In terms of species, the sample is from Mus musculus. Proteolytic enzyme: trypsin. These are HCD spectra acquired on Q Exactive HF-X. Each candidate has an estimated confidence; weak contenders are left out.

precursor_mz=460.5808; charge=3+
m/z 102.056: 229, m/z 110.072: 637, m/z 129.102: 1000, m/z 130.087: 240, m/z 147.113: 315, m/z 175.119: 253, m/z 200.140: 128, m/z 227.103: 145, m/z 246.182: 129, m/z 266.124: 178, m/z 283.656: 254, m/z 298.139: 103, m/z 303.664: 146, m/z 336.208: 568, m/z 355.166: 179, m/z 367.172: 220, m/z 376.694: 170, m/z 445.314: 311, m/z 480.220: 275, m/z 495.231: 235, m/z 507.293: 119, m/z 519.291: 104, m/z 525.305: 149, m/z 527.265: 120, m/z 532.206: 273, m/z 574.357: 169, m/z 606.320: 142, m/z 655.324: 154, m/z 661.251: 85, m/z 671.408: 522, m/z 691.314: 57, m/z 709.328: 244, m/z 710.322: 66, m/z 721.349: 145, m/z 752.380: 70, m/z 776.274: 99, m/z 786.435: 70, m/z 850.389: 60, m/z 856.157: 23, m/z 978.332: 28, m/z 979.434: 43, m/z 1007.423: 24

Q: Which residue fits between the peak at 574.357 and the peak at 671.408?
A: That is a gap of 97.051, so it matches proline (P) (residue mass 97.053).

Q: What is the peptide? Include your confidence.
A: TQHQVDPEAKVK, probability 99%

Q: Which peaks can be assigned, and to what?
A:
- imm E, 102.056
- imm H, 110.072
- y1-H2O, 129.102
- y1-NH3, 130.087
- y1, 147.113
- AK internal, 200.140
- PE internal, 227.103
- y2, 246.182
- QH internal, 266.124
- PEA internal, 298.139
- y6 2+, 336.208
- b6 2+, 355.166
- b3, 367.172
- y4, 445.314
- HQVD internal, 480.220
- b4, 495.231
- PEAKV internal, 525.305
- y5, 574.357
- y6, 671.408
- b6-H2O, 691.314
- b6, 709.328
- y7, 786.435